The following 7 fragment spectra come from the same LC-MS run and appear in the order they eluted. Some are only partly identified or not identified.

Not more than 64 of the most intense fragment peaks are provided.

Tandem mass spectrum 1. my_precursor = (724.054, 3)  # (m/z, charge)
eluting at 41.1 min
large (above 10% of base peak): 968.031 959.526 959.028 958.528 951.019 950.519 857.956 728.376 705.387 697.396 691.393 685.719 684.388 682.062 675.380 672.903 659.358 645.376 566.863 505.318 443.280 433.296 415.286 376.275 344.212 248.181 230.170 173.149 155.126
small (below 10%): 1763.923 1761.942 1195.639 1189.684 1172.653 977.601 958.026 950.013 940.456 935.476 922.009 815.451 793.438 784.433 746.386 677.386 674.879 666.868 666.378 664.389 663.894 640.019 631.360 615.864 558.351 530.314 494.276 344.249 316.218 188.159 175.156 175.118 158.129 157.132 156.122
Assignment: [TMT6plex]-NVSES[Phospho]PN[Deamidated]RK[TMT6plex]NEK[TMT6plex] (85%)
Fragment assignments: y1 +K[TMT6plex] at 376.275, y2 +E at 505.318, y5²⁺ +RK[TMT6plex]N at 566.863, y7²⁺ +PN[Deamidated] at 672.903, b1 +[TMT6plex]-N at 344.212, b2 +V at 443.280, b3 +S at 530.314, b4 +E at 659.358, y5-NH3²⁺ at 558.351, y6-NH3²⁺ at 615.864, y7-H2O²⁺ at 663.894, y7-NH3²⁺ at 664.389, y10-H3PO4²⁺ at 815.451, b5-H3PO4 at 728.376, b7-H3PO4 at 940.456, b10-H3PO4²⁺ at 784.433, a1 at 316.218, a2 at 415.286, a4 at 631.360, p-H3PO4³⁺ at 691.393, whole tag at 230.170

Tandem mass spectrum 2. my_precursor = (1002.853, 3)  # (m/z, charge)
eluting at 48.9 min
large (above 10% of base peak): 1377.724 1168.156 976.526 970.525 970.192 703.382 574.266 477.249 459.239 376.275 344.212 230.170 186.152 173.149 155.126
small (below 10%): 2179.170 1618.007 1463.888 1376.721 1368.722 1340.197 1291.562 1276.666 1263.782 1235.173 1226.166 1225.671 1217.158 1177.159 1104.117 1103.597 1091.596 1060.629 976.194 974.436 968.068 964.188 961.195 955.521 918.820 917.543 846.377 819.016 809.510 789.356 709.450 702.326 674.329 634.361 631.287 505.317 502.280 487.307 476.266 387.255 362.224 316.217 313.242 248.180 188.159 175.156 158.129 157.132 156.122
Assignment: [TMT6plex]-NDN[Deamidated]GAS[Phospho]GQTSESIK[TMT6plex]K[TMT6plex]SEEK[TMT6plex] (90%)
Fragment assignments: y1 +K[TMT6plex] at 376.275, y2 +E at 505.317, y3 +E at 634.361, b1 +[TMT6plex]-N at 344.212, b2 +D at 459.239, b3 +N[Deamidated] at 574.266, b4 +G at 631.287, b5 +A at 702.326, y2-H2O at 487.307, y4-H2O at 703.382, y5-H2O at 1060.629, y6-H2O²⁺ at 709.450, y8-H2O at 1618.007, y8-H2O²⁺ at 809.510, y10-H2O²⁺ at 917.543, y11-H2O²⁺ at 968.068, y14-H3PO4²⁺ at 1104.117, y16-H3PO4²⁺ at 1168.156, y17-H3PO4²⁺ at 1225.671, a1 at 316.217, a5 at 674.329, p-H3PO4³⁺ at 970.192, whole tag at 230.170, p-H3PO4³⁺ M+1 at 970.525, y17-H3PO4²⁺ M+1 at 1226.166

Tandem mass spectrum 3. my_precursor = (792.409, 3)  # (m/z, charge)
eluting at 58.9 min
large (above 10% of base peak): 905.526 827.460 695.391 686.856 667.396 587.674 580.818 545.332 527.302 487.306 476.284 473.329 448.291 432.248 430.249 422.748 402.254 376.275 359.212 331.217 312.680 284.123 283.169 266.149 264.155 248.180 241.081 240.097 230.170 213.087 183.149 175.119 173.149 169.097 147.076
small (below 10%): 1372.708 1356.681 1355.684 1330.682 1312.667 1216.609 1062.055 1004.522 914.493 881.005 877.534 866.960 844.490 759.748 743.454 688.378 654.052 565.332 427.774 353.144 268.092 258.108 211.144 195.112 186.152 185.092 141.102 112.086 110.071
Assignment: [TMT6plex]-EAPPAPLPDASASPLS[Phospho]PHRR (90%); [TMT6plex]-EAPPAPLPDASAS[Phospho]PLSPHRR (5%)
Localization is not certain.
Fragment assignments (first sequence): y1 +R at 175.119, y2 +R at 331.217, y4 +PH at 565.332, y4²⁺ at 283.169, b1 +[TMT6plex]-E at 359.212, b2 +A at 430.249, b3 +P at 527.302, b5 +PA at 695.391, b7 +PL at 905.526, y7-H3PO4 at 844.490, y7-H3PO4²⁺ at 422.748, y11-H3PO4²⁺ at 580.818, y13-H3PO4 at 1372.708, y13-H3PO4²⁺ at 686.856, a2 at 402.254, a5 at 667.396, a7 at 877.534, p-H3PO4³⁺ at 759.748, internal AP-CO at 141.102, internal AP at 169.097, internal PL-CO at 183.149, internal SP at 185.092, internal PP at 195.112, internal PL at 211.144, internal PD at 213.087, internal APP at 266.149, internal PDA at 284.123, internal PPAPL at 476.284, immonium H at 110.071, immonium R-NH3 at 112.086, whole tag at 230.170

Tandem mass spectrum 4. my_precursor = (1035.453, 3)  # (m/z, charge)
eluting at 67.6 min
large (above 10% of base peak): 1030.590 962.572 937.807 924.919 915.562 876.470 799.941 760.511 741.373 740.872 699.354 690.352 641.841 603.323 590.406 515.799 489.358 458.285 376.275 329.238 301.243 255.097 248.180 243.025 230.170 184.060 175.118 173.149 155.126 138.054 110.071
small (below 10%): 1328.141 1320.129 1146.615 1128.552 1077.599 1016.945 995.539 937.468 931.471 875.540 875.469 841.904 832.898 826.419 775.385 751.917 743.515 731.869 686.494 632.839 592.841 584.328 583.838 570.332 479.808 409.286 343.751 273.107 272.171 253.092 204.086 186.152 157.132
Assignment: [TMT6plex]-VK[TMT6plex]GGDDHDDT[Phospho]S[Phospho]DS[Phospho]DSDGLTLK[TMT6plex] (98%)
Fragment assignments: y1 +K[TMT6plex] at 376.275, y2 +L at 489.358, y3 +T at 590.406, y5 +GL at 760.511, y6 +D at 875.540, y7 +S at 962.572, y8 +D at 1077.599, b1 +[TMT6plex]-V at 329.238, b2 +K[TMT6plex] at 686.494, b2²⁺ at 343.751, b3 +G at 743.515, b5 +GD at 915.562, b5²⁺ at 458.285, b6 +D at 1030.590, b6²⁺ at 515.799, b7²⁺ +H at 584.328, b8²⁺ +D at 641.841, b9²⁺ +D at 699.354, y9-H3PO4 at 1146.615, b8-H2O²⁺ at 632.839, b9-H2O²⁺ at 690.352, b10-H3PO4²⁺ at 740.872, a1 at 301.243, internal DH at 253.092, immonium H at 110.071, whole tag at 230.170, b10-H3PO4²⁺ M+1 at 741.373

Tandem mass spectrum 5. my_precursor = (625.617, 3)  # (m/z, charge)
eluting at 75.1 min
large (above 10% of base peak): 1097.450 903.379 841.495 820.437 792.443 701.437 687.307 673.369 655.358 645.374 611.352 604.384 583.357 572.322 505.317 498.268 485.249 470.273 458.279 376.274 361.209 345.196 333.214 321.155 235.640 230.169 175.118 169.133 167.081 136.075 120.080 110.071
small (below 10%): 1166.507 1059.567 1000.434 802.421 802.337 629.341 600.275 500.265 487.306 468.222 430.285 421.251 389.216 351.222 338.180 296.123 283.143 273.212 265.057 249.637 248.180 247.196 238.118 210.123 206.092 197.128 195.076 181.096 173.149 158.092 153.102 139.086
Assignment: [TMT6plex]-MHLPSPT[Phospho]DSN[Deamidated]FYR (45%)
Fragment assignments: y1 +R at 175.118, y2 +Y at 338.180, y3 +F at 485.249, y4 +N[Deamidated] at 600.275, y5 +S at 687.307, y6 +D at 802.337, b1 +[TMT6plex]-M at 361.209, b2 +H at 498.268, b2²⁺ at 249.637, b3 +L at 611.352, y1-NH3 at 158.092, y2-NH3 at 321.155, y3-NH3 at 468.222, y10-H3PO4 at 1166.507, b5-H2O²⁺ at 389.216, a1 at 333.214, a2 at 470.273, a3 at 583.357, immonium H at 110.071, immonium F at 120.080, immonium Y at 136.075, whole tag at 230.169

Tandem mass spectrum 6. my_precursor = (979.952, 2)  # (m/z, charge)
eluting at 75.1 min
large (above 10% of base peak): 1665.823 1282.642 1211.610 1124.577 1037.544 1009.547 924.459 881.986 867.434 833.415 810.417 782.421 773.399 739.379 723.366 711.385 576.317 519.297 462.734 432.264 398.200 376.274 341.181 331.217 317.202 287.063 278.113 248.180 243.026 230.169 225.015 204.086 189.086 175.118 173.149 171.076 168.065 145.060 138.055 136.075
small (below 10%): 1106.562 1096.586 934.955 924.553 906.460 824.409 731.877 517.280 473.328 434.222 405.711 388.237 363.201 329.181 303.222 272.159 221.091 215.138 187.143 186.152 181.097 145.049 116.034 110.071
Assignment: [TMT6plex]-TTSGYAGGLSSAYGGLT[Phospho]S (55%); [TMT6plex]-TTSGYAGGLSSAYGGLTS[Phospho] (45%)
Localization is not certain.
Fragment assignments (first sequence): y2 +T[Phospho]S at 287.063, b1 +[TMT6plex]-T at 331.217, b2 +T at 432.264, b3 +S at 519.297, b4 +G at 576.317, b5 +Y at 739.379, b6 +A at 810.417, b7 +G at 867.434, b8 +G at 924.459, b9 +L at 1037.544, b10 +S at 1124.577, b11 +S at 1211.610, b12 +A at 1282.642, y2-H3PO4 at 189.086, b10-H2O at 1106.562, a1 at 303.222, a5 at 711.385, a6 at 782.421, a9 at 1009.547, a10 at 1096.586, internal SG at 145.060, internal GY at 221.091, internal YGG at 278.113, immonium Y at 136.075, whole tag at 230.169

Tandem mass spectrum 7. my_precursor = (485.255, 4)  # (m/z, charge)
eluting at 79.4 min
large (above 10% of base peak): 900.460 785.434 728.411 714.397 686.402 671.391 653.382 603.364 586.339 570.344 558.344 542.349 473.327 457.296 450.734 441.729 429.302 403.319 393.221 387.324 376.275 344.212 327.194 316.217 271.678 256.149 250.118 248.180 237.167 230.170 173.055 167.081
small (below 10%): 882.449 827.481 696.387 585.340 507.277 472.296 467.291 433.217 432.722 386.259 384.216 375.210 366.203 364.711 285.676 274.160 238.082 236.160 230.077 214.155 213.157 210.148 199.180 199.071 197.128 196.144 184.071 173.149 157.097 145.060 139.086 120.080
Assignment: [TMT6plex]-NLEQILN[Deamidated]GGES[Phospho]PK[TMT6plex] (90%)
Fragment assignments: y1 +K[TMT6plex] at 376.275, y2 +P at 473.327, y2²⁺ at 237.167, b1 +[TMT6plex]-N at 344.212, b2 +L at 457.296, b3 +E at 586.339, b4 +Q at 714.397, b5 +I at 827.481, y3-H3PO4 at 542.349, y3-H3PO4²⁺ at 271.678, y4-H3PO4 at 671.391, y5-H3PO4 at 728.411, y5-H3PO4²⁺ at 364.711, y6-H3PO4 at 785.434, y6-H3PO4²⁺ at 393.221, y7-H3PO4 at 900.460, y7-H3PO4²⁺ at 450.734, y8-H3PO4²⁺ at 507.277, b4-H2O at 696.387, a1 at 316.217, a2 at 429.302, a3 at 558.344, a4 at 686.402, internal N[Deamidated]G-CO at 145.060, internal N[Deamidated]G at 173.055, internal N[Deamidated]GG at 230.077, whole tag at 230.170

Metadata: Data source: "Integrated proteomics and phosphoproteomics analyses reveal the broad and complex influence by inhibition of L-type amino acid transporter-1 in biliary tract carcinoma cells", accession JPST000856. Sample organism: Homo sapiens. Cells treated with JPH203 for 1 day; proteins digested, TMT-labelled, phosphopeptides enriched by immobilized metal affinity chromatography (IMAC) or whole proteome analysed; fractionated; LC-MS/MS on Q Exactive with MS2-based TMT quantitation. Sample details: strain: HuCCT1; material: biliary tract cancer cells; extract: IMAC phosphopeptide enrichment. Digestion was done with trypsin. The data come from Q Exactive.